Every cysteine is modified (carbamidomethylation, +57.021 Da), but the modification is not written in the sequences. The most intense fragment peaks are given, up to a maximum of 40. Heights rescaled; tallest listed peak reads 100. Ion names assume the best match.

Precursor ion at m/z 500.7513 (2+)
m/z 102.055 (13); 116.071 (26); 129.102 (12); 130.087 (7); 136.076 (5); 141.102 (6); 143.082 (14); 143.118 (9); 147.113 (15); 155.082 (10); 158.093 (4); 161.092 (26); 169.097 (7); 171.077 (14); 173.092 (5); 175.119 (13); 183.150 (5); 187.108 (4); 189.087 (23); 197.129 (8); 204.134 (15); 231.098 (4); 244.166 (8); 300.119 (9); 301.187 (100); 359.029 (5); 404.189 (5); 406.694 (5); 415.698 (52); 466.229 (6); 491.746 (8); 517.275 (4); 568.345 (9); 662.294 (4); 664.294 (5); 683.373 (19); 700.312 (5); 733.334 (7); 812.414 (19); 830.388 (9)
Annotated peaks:
mz,ion
147.113,y1
204.134,y2
301.187,y3
568.345,y6
683.373,y7
812.414,y8
189.087,b2
700.312,b7
129.102,y1-18
130.087,y1-17
187.108,y2-17
171.077,b2-18
300.119,b3-18
161.092,a2
491.746,p-18^2+
155.082,internal-GP
231.098,internal-TE
102.055,immonium E
Rank 1: STEDGPIPGK (99%)
Modifications: none | Molecular formula: C42H69N11O17 | Precursor error: +0.8 ppm | Intensity explained: 59% | Source protein: Fibronectin type III domain containing protein (Bm4801, A0A4E9F3V9) | Taxon: Brugia malayi | Precursor neutral mass: 999.488 Da | Order taken from the database: S1-T2, G5-I7

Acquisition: This sample is of Brugia malayi origin. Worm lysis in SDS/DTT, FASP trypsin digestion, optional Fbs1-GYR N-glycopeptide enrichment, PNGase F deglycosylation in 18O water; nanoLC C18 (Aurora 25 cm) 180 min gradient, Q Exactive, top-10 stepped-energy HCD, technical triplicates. Recorded for this sample: material: whole worms; time: adult male; treatment: PNGase F deglycosylation in 18O water; extract: total tryptic peptides (no enrichment). The digestion used trypsin. Instrument for these spectra: Q Exactive.